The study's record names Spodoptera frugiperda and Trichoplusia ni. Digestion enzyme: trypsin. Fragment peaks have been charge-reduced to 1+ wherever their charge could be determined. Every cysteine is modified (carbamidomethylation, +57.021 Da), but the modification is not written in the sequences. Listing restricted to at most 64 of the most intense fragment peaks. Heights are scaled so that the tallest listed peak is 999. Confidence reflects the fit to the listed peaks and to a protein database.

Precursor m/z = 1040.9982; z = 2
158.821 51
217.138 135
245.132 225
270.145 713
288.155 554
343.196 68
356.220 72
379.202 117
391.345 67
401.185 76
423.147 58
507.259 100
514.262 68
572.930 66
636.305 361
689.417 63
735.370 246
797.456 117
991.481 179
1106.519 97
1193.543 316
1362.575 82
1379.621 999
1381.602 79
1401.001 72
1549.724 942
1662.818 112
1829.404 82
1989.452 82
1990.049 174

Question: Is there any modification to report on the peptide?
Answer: No.

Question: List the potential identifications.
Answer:
1. SSIMLGLGESDQQVEQTMK [99%]

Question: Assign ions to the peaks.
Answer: 217.138 = int(IM-CO), 245.132 = int(IM), 270.145 = b3-H2O, 288.155 = b3, 379.202 = y3, 401.185 = b4-H2O, 507.259 = y4, 514.262 = b5-H2O, 636.305 = y5, 735.370 = y6, 991.481 = y8, 1106.519 = y9, 1193.543 = y10, 1362.575 = y12-NH3, 1379.621 = y12, 1549.724 = y14, 1662.818 = y15

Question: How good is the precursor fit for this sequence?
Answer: The error is +0.1 ppm relative to the theoretical m/z of 1040.9981.

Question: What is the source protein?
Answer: Lipoyl synthase, mitochondrial (LOC113507308, A0A7E5WYM7, Trichoplusia ni), residues 270 to 288.